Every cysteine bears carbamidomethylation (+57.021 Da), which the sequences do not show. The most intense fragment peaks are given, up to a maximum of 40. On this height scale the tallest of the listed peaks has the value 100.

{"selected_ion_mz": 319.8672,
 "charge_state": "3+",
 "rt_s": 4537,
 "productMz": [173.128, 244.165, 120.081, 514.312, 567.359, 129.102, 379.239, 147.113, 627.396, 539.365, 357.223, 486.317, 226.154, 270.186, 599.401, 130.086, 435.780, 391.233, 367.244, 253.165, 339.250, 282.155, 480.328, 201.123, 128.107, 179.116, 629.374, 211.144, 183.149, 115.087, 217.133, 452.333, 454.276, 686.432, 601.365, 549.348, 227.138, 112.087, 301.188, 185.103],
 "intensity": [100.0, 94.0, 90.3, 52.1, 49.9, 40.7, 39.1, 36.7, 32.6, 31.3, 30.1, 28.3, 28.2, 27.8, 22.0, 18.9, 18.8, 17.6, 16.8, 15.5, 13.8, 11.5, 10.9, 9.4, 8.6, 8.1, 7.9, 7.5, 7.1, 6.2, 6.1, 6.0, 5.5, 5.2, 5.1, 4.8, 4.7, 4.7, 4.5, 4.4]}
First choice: SIRPLFPK
Estimated probability: 0.75
Competing matches: SLRPLFPK (prob. 0.25)
The sequence fits with Ile and with Leu.
Observed mass: 956.580 Da
Fragment ions, taking the likeliest candidate: [(173.13, "a2"), (244.17, "y2"), (120.08, "imm. F"), (514.31, "int(RPLF)"), (567.36, "b5"), (129.10, "y1-H2O"), (379.24, "y6(2+)"), (147.11, "y1"), (539.37, "a5"), (357.22, "b3"), (226.15, "y2-H2O"), (130.09, "y1-NH3"), (435.78, "y7(2+)"), (391.23, "y3"), (367.24, "int(IRP)"), (480.33, "int(IRPL)"), (201.12, "b2"), (179.12, "b3(2+)"), (211.14, "int(PL)"), (183.15, "int(PL-CO)"), (454.28, "b4"), (601.37, "y5"), (549.35, "b5-H2O"), (227.14, "y2-NH3"), (112.09, "imm. R-NH3"), (301.19, "y5(2+)")]

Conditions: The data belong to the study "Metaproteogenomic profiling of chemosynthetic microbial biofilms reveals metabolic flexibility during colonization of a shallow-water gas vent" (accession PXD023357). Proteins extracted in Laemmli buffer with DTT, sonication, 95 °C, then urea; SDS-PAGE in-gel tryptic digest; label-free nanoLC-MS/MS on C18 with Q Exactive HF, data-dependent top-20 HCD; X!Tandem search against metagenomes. Proteins were digested with trypsin.